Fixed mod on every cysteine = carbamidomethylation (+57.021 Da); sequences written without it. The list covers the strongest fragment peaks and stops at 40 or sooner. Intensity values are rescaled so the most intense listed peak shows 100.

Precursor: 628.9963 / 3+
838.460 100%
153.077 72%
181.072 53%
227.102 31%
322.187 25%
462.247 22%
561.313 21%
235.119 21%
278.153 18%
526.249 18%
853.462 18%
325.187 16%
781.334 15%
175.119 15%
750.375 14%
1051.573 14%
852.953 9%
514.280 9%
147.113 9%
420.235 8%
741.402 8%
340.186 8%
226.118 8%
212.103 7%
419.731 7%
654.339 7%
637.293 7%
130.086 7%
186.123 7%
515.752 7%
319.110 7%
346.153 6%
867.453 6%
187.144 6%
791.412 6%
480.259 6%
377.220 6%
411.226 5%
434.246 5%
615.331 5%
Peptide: (carb)-HPELADKNVPNLHVMK (0.99)
Precursor mass error: -0.3 ppm
Explained intensity: 73%
Neutral mass: 1883.967 Da
Order not shown by the fragments: P2-K7, N8-V9, N11-L12
What each peak is:
130.09	y1-NH3
147.11	y1
153.08	a1
181.07	b1
212.10	int PN
227.10	int PE
278.15	y2
325.19	int PNL
340.19	int PEL
377.22	y3
411.23	y7-NH3²⁺
419.73	y7²⁺
462.25	int PNLH
514.28	y4
515.75	b9-NH3²⁺
526.25	int PELAD
561.31	int PNLHV
741.40	y6
838.46	y7
852.95	y15²⁺
853.46	y15²⁺ isotope
1051.57	y9

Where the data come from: The sample analysed here came from Homo sapiens. Sample conditions: material: cultured cells; fraction: HILIC fraction 12. Peptides were produced with trypsin as the protease. The fragmentation method was HCD.